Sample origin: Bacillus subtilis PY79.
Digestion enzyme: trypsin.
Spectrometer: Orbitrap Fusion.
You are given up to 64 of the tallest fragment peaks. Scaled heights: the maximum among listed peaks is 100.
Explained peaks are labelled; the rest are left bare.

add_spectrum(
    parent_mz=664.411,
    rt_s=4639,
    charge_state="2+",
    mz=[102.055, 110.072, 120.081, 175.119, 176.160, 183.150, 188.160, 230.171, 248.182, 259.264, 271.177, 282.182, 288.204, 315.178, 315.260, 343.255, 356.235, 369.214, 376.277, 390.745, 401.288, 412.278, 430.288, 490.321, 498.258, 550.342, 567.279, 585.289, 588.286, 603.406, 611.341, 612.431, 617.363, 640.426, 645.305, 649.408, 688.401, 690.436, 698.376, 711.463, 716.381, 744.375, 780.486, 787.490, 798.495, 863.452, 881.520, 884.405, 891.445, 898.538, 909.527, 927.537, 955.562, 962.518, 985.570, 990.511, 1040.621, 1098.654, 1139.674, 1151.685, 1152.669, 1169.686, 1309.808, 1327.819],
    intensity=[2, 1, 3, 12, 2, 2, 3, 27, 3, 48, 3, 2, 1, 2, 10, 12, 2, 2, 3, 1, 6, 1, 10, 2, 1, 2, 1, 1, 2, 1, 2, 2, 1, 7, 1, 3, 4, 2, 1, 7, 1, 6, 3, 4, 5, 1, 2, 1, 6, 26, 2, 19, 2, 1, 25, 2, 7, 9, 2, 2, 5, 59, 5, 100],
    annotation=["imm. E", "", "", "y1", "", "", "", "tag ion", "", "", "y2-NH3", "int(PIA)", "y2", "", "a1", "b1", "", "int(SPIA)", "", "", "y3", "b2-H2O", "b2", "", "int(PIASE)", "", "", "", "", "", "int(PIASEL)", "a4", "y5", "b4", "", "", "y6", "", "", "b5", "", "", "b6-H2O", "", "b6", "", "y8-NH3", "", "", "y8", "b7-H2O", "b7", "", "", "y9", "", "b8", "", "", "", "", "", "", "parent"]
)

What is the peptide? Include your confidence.
(+229.16)-LSPIASELLR (near certain)

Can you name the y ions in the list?
y1, y2, y3, y5, y6, y8 and y9.